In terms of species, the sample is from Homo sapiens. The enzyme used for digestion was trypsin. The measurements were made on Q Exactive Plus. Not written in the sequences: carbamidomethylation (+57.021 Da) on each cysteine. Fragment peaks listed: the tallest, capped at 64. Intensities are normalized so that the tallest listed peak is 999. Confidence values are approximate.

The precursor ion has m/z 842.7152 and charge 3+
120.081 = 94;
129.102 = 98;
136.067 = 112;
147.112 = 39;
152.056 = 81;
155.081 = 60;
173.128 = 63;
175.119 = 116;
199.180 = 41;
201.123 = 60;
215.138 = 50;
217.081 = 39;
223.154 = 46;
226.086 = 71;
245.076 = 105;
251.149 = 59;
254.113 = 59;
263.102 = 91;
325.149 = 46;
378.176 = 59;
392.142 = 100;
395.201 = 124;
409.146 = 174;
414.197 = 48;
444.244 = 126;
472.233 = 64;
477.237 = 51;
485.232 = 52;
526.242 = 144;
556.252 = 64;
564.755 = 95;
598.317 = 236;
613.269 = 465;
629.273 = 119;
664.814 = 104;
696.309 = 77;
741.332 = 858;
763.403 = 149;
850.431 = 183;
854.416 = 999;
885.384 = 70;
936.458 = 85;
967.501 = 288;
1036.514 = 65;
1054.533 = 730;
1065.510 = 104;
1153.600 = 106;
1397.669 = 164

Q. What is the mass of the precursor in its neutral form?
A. Taking the proton mass 1.00728 off the m/z and then multiplying by 3 gives 2525.124 Da.

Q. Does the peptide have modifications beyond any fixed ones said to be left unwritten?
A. Yes (phosphorylation on S4).

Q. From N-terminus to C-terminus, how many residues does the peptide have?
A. The peptide is 21 residues long.

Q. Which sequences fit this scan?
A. ENNS[Phospho]PEHLKDEVSIIQSMGYR (99%)

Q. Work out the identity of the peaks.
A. int SI-28 at 173.128, y1 at 175.119, int SI at 201.123, int DE-28 at 217.081, int HL-28 at 223.154, int DE at 245.076, int HL at 251.149, y3-17 at 378.176, y3 at 395.201, y4 at 526.242, y5 at 613.269, y6 at 741.332, y7 at 854.416, y8 at 967.501, y9-18 at 1036.514, y9 at 1054.533, y10 at 1153.600, y12 at 1397.669

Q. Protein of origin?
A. Breast cancer type 1 susceptibility protein (BRCA1, P38398), residues 111 to 131.

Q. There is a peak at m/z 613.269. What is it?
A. Peak m/z 613.269 -> y5: the last 5 residues (SMGYR), charge 1+.

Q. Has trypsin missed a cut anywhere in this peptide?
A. Number missed: 1, directly after K9.

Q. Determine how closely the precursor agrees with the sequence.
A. Referenced to the computed m/z of 842.7159, the error is -0.8 ppm.